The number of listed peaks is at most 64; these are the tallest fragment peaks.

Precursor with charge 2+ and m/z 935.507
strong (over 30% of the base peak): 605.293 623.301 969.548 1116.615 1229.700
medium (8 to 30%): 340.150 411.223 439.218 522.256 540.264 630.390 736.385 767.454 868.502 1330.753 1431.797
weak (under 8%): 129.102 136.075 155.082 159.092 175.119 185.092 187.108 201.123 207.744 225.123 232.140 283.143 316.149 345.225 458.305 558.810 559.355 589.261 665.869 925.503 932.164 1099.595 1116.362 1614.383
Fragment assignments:
| m/z | ion |
|---|---|
| 175.12 | y(1) +R |
| 232.14 | y(2) +G |
| 345.23 | y(3) +L |
| 458.31 | y(4) +L |
| 559.36 | y(5) +T |
| 630.39 | y(6) +A |
| 767.45 | y(7) +H |
| 868.50 | y(8) +T |
| 969.55 | y(9) +T |
| 1116.62 | y(10) +F |
| 558.81 | y(10)++ |
| 1229.70 | y(11) +I |
| 1330.75 | y(12) +T |
| 665.87 | y(12)++ |
| 1431.80 | y(13) +T |
| 225.12 | b(2) +[-17.0265]-QI |
| 340.15 | b(3) +D |
| 439.22 | b(4) +V |
| 540.26 | b(5) +T |
| 1099.60 | y(10)-NH3 |
| 522.26 | b(5)-H2O |
| 623.30 | b(6)-H2O |
| 736.39 | b(7)-H2O |
| 411.22 | a(4) |
| 201.12 | int. VT |
| 316.15 | int. DVT |
Best candidate: [-17.0265]-QIDVTTIFTTHATLLGR
How sure: confident, 99%
Mods: cyclisation to pyroglutamate on the N-terminus; Molecular formula: C84H136N22O26; Matched intensity: 87%; Bond coverage: 15 of 16; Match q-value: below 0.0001; Protein match: Glycogen [starch] synthase (SMACR_06646, A0A8S8ZZL8); Protein positions: 181-197; Species: Sordaria macrospora; Neutral mass: 1868.999 Da

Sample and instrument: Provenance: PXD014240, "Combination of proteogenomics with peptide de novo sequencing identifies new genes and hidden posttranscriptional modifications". The sample originates from Sordaria macrospora. Protein digestion was performed with trypsin.